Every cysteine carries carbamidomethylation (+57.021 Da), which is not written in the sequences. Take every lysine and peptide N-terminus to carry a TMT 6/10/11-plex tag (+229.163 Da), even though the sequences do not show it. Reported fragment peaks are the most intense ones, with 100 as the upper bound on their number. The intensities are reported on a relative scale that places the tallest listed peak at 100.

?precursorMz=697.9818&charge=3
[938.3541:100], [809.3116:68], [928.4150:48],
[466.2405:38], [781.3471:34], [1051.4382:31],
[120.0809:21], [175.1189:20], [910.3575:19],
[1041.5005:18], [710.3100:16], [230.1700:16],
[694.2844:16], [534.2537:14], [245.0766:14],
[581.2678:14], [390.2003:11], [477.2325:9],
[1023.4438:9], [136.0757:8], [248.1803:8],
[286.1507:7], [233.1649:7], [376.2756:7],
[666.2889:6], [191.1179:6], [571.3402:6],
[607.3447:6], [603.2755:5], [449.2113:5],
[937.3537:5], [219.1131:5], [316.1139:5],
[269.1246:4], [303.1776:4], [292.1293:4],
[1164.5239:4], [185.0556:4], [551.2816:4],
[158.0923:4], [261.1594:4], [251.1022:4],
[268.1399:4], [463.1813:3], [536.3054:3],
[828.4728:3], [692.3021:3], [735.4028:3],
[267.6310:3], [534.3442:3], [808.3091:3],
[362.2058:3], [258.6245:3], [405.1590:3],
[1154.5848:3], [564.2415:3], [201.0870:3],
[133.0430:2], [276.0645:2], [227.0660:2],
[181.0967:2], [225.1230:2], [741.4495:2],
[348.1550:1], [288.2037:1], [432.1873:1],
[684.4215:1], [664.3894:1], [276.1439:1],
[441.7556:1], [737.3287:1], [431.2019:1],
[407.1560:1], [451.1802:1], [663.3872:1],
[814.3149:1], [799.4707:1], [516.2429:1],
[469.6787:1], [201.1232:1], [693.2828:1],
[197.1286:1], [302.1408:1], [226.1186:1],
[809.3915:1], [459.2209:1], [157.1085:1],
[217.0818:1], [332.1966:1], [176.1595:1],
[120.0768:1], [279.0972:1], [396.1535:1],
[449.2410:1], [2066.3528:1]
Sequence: CSGCDEIIFAEDYQR - almost certain
Modified residues: only the fixed ones | Molecular formula: C85[13C]4H135N22[15N]O31S2 | Mass error: -0.2 ppm | Intensity explained: 85% | From protein: LIM and cysteine-rich domains protein 1 (LMCD1, Q9NZU5) | Organism: Homo sapiens | Observed mass: 2090.924 Da | Residues the ladder does not order: none
What each peak is: 175.1189 y1+; 303.1776 y2+; 466.2405 y3+; 581.2678 y4+; 710.3100 y5+; 781.3471 y6+; 928.4150 y7+; 1041.5005 y8+; 1154.5848 y9+; 390.2003 b1+; 477.2325 b2+; 534.2537 b3+; 694.2844 b4+; 809.3116 b5+; 938.3541 b6+; 1051.4382 b7+; 1164.5239 b8+; 157.1085 y1-H2O+; 158.0923 y1-NH3+; 286.1507 y2-NH3+; 449.2113 y3-NH3+; 564.2415 y4-NH3+; 693.2828 y5-NH3+; 459.2209 b2-H2O+; 516.2429 b3-H2O+; 362.2058 a1+; 449.2410 a2+; 666.2889 a4+; 910.3575 a6+; 1023.4438 a7+; 692.3021 p-NH3+++; 191.1179 int(FA-CO); 201.0870 int(AE); 217.0818 int(DE-CO); 219.1131 int(FA); 227.0660 int(DE-H2O); 233.1649 int(IF-CO); 245.0766 int(DE); 251.1022 int(DY-CO); 261.1594 int(IF); 276.0645 int(CD); 279.0972 int(DY); 292.1293 int(YQ); 316.1139 int(AED); 332.1966 int(IFA); 348.1550 int(FAE); 407.1560 int(DYQ); 463.1813 int(FAED); 120.0809 immonium F; 133.0430 immonium C(cam); 136.0757 immonium Y; 230.1700 tag ion

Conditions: Sample: Homo sapiens. Experimental condition: material: lung tissue; clinical group: never-smoker lung adenocarcinoma without EGFR or ALK alteration; extract: tryptic peptides, high-pH reversed-phase fraction, global proteome; fraction: 9. The digesting enzyme was trypsin. MS/MS on Q Exactive, fragmentation by HCD.